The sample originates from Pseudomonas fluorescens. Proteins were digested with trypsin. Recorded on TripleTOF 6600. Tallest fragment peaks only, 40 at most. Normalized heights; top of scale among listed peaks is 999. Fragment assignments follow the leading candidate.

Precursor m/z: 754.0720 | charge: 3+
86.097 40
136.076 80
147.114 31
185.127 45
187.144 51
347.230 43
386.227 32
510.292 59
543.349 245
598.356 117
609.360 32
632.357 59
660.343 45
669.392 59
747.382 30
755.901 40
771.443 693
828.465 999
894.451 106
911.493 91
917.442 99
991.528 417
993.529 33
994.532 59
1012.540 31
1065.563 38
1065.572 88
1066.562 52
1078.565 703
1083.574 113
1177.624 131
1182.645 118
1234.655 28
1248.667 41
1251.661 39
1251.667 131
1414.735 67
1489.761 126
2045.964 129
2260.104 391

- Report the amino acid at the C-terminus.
  K, that is, lysine.

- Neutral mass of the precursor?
  (m/z − 1.00728) × 3 = 2259.194 Da.

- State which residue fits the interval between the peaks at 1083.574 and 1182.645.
  The residue mass of valine (V) is 99.068, which matches the gap of 99.071.

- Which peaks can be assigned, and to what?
  y1+ +K (147.11); y3+ +TV (347.23); y5+ +PV (543.35); y7+ +PM (771.44); y7++ (386.23); y8+ +G (828.47); y9+ +Y (991.53); y10+ +S (1078.57); y11+ +V (1177.62); y12+ +A (1248.67); b2+ +AL (185.13); b6+ (598.36); b7+ +A (669.39); b10+ +GNA (911.49); b11+ +T (1012.54); b12+ +A (1083.57); b13+ +V (1182.65); b16+ +SYG (1489.76); b11-H2O+ (994.53); b12-H2O+ (1065.57); b14-H2O+ (1251.67); b15-H2O+ (1414.74); L/I immonium (86.10); Y immonium (136.08)

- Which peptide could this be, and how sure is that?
  ALAQTLAGNATAVSYGPMPVTVK
How sure: confident

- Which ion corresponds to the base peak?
  m/z 828.465 is y8+: the last 8 residues (GPMPVTVK), charge 1+.

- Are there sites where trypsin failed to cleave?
  Missed sites: 0.

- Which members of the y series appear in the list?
  y1, y3, y5, y7, y8, y9, y10, y11 and y12.

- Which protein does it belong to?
  FAD-dependent oxidoreductase (U0037_30305, A0ACD4XT74), residues 296 to 318 (not unique: other genes encoding it, 4).